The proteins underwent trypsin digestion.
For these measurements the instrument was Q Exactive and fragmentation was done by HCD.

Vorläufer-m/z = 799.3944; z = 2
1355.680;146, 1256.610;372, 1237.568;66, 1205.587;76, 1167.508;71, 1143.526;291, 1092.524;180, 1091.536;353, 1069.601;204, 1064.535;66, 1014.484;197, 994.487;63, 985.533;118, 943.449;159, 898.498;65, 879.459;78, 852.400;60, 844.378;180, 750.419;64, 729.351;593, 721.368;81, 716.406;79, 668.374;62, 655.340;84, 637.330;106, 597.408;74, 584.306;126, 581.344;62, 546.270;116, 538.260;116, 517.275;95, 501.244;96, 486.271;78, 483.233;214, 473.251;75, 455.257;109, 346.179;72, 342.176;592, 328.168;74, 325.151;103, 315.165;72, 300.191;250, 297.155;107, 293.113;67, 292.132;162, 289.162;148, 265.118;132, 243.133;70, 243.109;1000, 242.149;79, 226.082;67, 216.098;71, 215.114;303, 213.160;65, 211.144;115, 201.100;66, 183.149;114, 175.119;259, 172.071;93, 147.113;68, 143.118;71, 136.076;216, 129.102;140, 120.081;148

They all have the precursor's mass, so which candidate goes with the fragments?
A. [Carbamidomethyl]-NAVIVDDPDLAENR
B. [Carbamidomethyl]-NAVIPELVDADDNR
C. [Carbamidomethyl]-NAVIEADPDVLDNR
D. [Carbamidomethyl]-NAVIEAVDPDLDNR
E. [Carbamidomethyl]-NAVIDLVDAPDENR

[Carbamidomethyl]-NAVIEAVDPDLDNR, listed as D.

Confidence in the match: 85%
Peak identities:
172.071,b1
175.119,y1
213.160,internal-VI
215.114,a2
226.082,b2-NH3
243.109,b2
243.133,internal-IE
289.162,y2
325.151,b3-NH3
342.176,b3
455.257,b4
517.275,y4
584.306,b5
637.330,b6-H2O
655.340,b6
729.351,y6
844.378,y7
943.449,y8
1014.484,y9
1143.526,y10
1256.610,y11
1355.680,y12